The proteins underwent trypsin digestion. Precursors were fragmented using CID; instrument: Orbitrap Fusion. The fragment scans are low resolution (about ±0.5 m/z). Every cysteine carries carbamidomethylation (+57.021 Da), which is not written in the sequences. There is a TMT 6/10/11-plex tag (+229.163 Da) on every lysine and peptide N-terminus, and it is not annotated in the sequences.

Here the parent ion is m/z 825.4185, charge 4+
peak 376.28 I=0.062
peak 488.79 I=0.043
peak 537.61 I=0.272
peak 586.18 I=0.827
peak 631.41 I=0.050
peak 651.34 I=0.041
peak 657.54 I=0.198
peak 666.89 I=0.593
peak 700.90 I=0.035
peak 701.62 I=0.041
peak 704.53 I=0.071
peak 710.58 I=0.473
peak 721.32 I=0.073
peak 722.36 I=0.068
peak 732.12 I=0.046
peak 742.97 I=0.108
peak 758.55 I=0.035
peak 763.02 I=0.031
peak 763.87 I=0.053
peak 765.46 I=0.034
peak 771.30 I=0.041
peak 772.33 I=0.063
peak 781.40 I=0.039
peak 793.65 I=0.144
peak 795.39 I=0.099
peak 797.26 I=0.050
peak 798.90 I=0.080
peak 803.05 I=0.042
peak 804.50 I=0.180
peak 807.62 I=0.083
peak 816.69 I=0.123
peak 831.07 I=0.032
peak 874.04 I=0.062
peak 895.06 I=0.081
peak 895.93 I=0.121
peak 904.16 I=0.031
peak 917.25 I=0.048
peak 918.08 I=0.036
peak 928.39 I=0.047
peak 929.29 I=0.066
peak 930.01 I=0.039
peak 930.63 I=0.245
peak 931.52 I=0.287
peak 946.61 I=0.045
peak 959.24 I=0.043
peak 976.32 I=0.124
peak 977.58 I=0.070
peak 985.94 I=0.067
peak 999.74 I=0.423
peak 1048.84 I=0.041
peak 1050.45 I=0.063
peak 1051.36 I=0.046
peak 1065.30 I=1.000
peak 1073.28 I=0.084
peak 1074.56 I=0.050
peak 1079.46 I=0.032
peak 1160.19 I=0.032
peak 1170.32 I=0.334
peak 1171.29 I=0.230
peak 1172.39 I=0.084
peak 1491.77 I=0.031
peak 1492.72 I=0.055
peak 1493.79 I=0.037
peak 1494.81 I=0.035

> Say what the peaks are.
732.12 is y6; 976.32 is y8; 1073.28 is y9; 537.61 is y9 2+; 1170.32 is y10; 586.18 is y10 2+; 651.34 is y11 2+; 795.39 is b11 2+; 895.93 is b13 2+; 930.63 is b14 2+; 999.74 is b15 2+; 666.89 is b15 3+; 1065.30 is b16 2+; 710.58 is b16 3+; 807.62 is b19 3+; 1171.29 is y10 isotope

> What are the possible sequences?
TEEPASDKGSEAEAHMPPPFTPYVPR
Reliability: 99%

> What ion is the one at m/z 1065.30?
You are looking at b16 2+ at m/z 1065.30, which corresponds to the first 16 residues (TEEPASDKGSEAEAHM), charge 2+.

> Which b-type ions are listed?
b11, b13, b14, b15, b16 and b19.

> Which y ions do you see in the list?
y6, y8, y9, y10 and y11.